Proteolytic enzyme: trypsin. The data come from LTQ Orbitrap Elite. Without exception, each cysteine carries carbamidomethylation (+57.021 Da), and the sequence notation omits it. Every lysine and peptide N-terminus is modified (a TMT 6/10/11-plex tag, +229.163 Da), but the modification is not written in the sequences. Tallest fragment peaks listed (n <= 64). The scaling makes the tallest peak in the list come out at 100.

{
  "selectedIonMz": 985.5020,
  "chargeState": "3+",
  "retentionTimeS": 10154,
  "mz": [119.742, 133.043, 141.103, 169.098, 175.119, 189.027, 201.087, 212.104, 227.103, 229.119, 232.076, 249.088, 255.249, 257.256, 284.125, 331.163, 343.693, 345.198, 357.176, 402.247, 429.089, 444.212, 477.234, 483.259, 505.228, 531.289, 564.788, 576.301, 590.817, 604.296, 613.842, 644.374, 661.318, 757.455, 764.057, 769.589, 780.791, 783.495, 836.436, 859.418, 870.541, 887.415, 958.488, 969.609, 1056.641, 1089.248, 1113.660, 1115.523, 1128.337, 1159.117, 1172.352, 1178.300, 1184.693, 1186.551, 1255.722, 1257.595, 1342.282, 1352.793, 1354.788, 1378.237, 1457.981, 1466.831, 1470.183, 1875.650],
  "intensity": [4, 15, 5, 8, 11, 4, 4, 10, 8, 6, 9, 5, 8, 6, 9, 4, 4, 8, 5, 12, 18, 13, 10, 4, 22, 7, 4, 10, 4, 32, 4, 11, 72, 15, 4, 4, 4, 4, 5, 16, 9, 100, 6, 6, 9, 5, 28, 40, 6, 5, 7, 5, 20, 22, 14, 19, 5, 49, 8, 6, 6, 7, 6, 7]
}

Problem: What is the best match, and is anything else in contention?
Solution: DCVGPEVEAACANPAAGSVILLENLR, firm

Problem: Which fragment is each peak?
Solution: y1 (175.119) | y3 (402.247) | y4 (531.289) | y5 (644.374) | y6 (757.455) | y7 (870.541) | y8 (969.609) | y9 (1056.641) | y10 (1113.660) | y11 (1184.693) | y12 (1255.722) | y13 (1352.793) | y14 (1466.831) | b1 (345.198) | b2 (505.228) | b3 (604.296) | b4 (661.318) | b6 (887.415) | b8 (1115.523) | b9 (1186.551) | b10 (1257.595) | a2 (477.234) | a3 (576.301) | a6 (859.418) | internal PA-CO (141.103) | internal PA (169.098) | internal EA (201.087) | internal NP (212.104) | internal PE (227.103) | internal EV (229.119) | internal AC (232.076) | internal GPE (284.125) | internal LEN (357.176) | internal PAAGSV (483.259) | imm. C(cam) (133.043)

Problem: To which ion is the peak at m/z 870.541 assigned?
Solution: The ion y7 gives the peak at m/z 870.541; it corresponds to the last 7 residues (ILLENLR), charge 1+.

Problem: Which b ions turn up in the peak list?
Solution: b1, b2, b3, b4, b6, b8, b9 and b10.

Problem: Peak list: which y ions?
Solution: y1, y3, y4, y5, y6, y7, y8, y9, y10, y11, y12, y13 and y14.

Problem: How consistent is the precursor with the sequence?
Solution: With a calculated m/z of 985.5020, the error comes to 0.0 ppm.